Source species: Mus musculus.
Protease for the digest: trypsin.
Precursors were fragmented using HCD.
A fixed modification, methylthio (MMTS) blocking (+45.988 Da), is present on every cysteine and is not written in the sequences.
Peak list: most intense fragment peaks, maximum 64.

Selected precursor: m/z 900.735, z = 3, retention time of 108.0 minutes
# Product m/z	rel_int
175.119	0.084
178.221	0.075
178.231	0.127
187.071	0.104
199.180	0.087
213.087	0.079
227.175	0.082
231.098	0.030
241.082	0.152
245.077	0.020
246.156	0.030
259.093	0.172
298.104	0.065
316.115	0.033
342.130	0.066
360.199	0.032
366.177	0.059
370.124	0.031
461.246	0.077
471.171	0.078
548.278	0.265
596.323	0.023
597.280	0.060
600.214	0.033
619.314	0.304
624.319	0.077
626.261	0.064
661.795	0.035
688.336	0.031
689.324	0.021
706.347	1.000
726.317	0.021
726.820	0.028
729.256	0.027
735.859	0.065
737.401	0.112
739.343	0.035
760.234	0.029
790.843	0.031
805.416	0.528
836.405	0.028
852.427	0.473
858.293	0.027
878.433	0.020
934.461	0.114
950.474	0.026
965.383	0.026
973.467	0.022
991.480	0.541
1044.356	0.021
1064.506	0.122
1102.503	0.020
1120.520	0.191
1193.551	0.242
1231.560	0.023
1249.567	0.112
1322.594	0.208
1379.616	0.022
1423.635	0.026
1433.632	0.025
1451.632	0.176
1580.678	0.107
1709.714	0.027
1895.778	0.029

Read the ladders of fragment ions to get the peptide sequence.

A neutral mass of 2699.183 Da follows from the precursor at m/z 900.735 with charge 3+.

Starting from water plus a proton (19.018), the y series reads from the C-terminus:
y1 175.119: +156.101 = R
y2 246.156: +71.037 = A
y3 360.199: +114.043 = N
y4 461.246: +101.047 = T
y5 548.278: +87.032 = S
y6 619.314: +71.036 = A
y7 706.347: +87.033 = S
y8 805.416: +99.069 = V
y9 934.461: +129.045 = E
y10 991.480: +57.019 = G
y11 1120.520: +129.040 = E
y12 1249.567: +129.047 = E
Step from the last y ion to MH+: 1450.62 = an unread stretch

b ions: N-terminus first, starting mass one proton (1.007):
b2 227.175: +226.168 = perhaps L/I + L/I
b? 624.319: +397.144 = an unread stretch
b? 737.401: +113.082 = L/I
b? 852.427: +115.026 = D
b? 1064.506: +212.079 = a mass that would fit D + P
b? 1193.551: +129.045 = E
b? 1322.594: +129.043 = E
b? 1451.632: +129.038 = E
b? 1580.678: +129.046 = E
b? 1709.714: +129.036 = E
b? 1895.778: +186.064 = a mass that would fit W, or A + D, or E + G

These singly charged ions give only part of the sequence: (226.168 Da)(397.144 Da)LD(212.079 Da)EEEEEGEVSASTNAR. I and L are not distinguished.

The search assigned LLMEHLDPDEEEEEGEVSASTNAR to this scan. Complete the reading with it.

The gap of 226.168 is LL, calculated 226.168.
The gap of 397.144 is MEH, calculated 397.142.
The gap of 212.079 is PD, calculated 212.080.
Peptide mass: 2699.187 Da (calculated).

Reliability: 99%
Fragment assignments:
- 175.119: y(1)
- 187.071: internal EG
- 199.180: a(2)
- 213.087: internal DP
- 227.175: b(2)
- 231.098: internal EE-CO
- 241.082: internal EE-H2O
- 245.077: internal DE
- 246.156: y(2)
- 259.093: internal EE
- 298.104: internal EEG-H2O
- 316.115: internal EEG
- 342.130: internal PDE
- 360.199: y(3)
- 366.177: internal HLD
- 461.246: y(4)
- 471.171: internal PDEE
- 548.278: y(5)
- 596.323: a(5)
- 597.280: b(10)^2+
- 600.214: internal PDEEE
- 619.314: y(6)
- 624.319: b(5)
- 661.795: b(11)^2+
- 688.336: y(7)-H2O
- 689.324: y(7)-NH3
- 706.347: y(7)
- 726.317: b(12)^2+
- 726.820: b(12)^2+ 13C
- 729.256: internal PDEEEE
- 737.401: b(6)
- 790.843: b(13)^2+
- 805.416: y(8)
- 852.427: b(7)
- 934.461: y(9)
- 973.467: y(10)-H2O
- 991.480: y(10)
- 1064.506: b(9)
- 1102.503: y(11)-H2O
- 1120.520: y(11)
- 1193.551: b(10)
- 1231.560: y(12)-H2O
- 1249.567: y(12)
- 1322.594: b(11)
- 1423.635: a(12)
- 1433.632: b(12)-H2O
- 1451.632: b(12)
- 1580.678: b(13)
- 1709.714: b(14)
- 1895.778: b(16)